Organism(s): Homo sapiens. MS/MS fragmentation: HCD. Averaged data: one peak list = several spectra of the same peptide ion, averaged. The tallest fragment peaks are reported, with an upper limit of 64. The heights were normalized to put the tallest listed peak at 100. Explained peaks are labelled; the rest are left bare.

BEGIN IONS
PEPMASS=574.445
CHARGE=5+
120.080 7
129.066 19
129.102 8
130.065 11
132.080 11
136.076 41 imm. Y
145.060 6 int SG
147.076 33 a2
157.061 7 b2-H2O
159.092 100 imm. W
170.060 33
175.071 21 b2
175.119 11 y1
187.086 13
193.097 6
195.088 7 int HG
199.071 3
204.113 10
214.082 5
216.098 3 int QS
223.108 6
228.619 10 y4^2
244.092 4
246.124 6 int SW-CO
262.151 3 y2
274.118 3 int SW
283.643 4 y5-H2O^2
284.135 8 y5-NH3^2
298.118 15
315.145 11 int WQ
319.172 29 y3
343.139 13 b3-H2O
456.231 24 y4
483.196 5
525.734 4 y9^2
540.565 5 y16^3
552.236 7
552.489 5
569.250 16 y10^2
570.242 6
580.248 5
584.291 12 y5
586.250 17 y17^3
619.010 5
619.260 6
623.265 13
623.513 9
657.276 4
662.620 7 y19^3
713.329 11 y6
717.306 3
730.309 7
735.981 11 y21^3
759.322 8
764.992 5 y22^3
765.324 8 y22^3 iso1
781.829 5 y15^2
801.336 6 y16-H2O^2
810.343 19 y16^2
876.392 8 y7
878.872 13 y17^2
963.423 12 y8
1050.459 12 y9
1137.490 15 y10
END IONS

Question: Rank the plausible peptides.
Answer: SSWQSSGYTQHGSGSGHSSSYEQHGSR (very strong)